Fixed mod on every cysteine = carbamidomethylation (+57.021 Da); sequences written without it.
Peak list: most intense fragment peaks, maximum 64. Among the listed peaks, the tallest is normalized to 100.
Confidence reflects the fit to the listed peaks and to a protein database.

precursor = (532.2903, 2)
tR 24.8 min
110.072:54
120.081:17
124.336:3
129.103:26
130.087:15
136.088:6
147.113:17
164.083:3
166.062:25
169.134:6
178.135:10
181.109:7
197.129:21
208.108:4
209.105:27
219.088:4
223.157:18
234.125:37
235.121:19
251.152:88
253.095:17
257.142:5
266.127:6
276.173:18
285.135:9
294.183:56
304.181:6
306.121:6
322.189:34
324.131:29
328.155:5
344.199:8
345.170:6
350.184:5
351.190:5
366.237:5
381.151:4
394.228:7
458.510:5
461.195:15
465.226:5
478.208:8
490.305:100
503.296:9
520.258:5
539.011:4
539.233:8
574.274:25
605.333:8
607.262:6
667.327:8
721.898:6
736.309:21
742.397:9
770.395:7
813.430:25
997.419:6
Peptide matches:
* LHAHDPVFK (prob. 0.99)
Modifications: none
Formula: C50H74N14O12
Calculated mass: 1062.5611 Da
Share of listed intensity explained: 71%
Bonds covered: 6 of 8
From protein: Phytanoyl-CoA dioxygenase domain-containing protein 1 (PHYHD1, Q5SRE7)
Position in protein: 107-115
Observed mass: 1062.566 Da
Peak identities:
ion	m/z
y4	490.305
b2	251.152
y2	294.183
immonium H	110.072
b3	322.189
int AHD	324.131
int HA	209.105
y1-H2O	129.103
b5	574.274
y7	813.430
int PV	197.129
y2-H2O	276.173
a2	223.157
immonium F	120.081
y1	147.113
int HD	253.095
y1-NH3	130.087
int HAHD	461.195
y6	742.397
y5	605.333
int PVF	344.199
int HA-CO	181.109
b7	770.395
int PV-CO	169.134
b3-H2O	304.181

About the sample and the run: Sampled organism(s): Homo sapiens. Fragmentation = HCD.